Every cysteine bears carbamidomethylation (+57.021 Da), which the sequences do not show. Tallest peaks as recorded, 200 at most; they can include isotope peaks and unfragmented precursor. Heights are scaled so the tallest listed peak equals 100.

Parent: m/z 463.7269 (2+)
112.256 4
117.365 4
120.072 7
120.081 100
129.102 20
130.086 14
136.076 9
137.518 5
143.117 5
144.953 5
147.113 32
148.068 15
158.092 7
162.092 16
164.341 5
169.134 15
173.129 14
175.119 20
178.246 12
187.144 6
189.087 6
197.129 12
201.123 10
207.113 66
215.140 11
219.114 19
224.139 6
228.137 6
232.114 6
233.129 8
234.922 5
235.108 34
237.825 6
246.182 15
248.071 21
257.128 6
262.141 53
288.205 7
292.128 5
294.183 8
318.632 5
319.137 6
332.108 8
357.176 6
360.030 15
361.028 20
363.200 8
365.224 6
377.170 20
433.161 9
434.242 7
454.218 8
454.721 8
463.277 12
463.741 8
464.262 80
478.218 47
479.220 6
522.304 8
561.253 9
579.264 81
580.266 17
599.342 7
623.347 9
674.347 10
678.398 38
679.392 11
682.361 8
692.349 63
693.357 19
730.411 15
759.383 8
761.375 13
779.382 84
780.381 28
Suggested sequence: FSITTDDK (confidence 99%)
Formula: C40H63N9O16
Calculated mass: 925.4393 Da
Intensity explained: 59%
Bond coverage: 7 of 7
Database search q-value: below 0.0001
From protein: Twitchin (unc-22, Q23551)
Location: 6065-6072
Neutral mass: 925.439 Da
Order not shown by the fragments: none
Peak identities:
120.081: F immonium
779.382: y7
579.264: y5
207.113: a2
692.349: y6
262.141: y2
478.218: y4
235.108: b2
147.113: y1
780.381: y7 isotope
129.102: y1-H2O
377.170: y3
693.357: y6 isotope
580.266: y5 isotope
173.129: int(SI-CO)
130.086: y1-NH3
761.375: y7-H2O
197.129: int(IT-H2O)
215.140: int(IT)
201.123: int(SI)
433.161: int(TTDD)
561.253: y5-H2O
454.721: p-H2O^2+
332.108: int(TDD)
187.144: int(IT-CO)
479.220: y4 isotope

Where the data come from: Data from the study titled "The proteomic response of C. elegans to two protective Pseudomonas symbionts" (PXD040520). Species of origin: Caenorhabditis elegans. The sample: material: whole body; genotype: wild type; treatment: Escherichia coli OP50 (control); time: 12 h post L4 (young adult); medium: peptone-free medium plates. The protease used was trypsin. Instrument: Orbitrap Fusion Lumos (fragmentation by HCD).